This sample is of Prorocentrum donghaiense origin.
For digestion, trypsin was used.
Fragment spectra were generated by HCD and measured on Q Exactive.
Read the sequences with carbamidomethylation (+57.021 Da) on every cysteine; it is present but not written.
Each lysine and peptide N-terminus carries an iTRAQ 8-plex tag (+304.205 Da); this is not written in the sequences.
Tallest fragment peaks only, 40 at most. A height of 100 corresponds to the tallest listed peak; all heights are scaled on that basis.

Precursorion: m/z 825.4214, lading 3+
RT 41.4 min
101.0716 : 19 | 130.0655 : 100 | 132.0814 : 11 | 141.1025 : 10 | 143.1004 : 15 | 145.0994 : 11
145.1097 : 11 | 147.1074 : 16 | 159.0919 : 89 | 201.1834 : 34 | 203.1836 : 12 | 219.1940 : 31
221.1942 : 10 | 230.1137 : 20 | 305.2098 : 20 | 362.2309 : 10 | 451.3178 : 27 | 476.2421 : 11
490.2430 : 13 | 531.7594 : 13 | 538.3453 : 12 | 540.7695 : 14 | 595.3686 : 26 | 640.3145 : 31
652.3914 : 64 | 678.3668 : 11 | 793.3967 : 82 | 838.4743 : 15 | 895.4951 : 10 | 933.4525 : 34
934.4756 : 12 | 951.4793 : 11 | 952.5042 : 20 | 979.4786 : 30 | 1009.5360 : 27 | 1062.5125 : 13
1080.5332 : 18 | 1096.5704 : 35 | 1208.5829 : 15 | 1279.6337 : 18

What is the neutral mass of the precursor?
M = (m/z − 1.00728) × 3 = 2473.242 Da.

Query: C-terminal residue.
K = lysine.

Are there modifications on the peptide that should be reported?
Nope.

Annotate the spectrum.
451.3178 = y1 +K | 538.3453 = y2 +S | 595.3686 = y3 +G | 652.3914 = y4 +G | 838.4743 = y5 +W | 895.4951 = y6 +G | 952.5042 = y7 +G | 1009.5360 = y8 +G | 1096.5704 = y9 +S | 362.2309 = b1 +G | 678.3668 = b5 | 793.3967 = b6 +D | 979.4786 = b7 +W | 1080.5332 = b8 +T | 1208.5829 = b9 +Q | 1279.6337 = b10 +A | 1062.5125 = b8-18 | 951.4793 = a7 | 230.1137 = internal TQ | 101.0716 = Imm-Q | 159.0919 = Imm-W | 305.2098 = tag ion

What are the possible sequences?
* GGTGTDWTQAVSGGGWGGSK (99%)

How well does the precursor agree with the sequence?
Error in ppm: -1.0 (calculated m/z 825.4222).

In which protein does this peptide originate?
Uncharacterized protein (PCOR1329_LOCUS19703, A0ABN9RD80, Prorocentrum cordatum), residues 7 to 26.

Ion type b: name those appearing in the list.
b1, b5, b6, b7, b8, b9 and b10.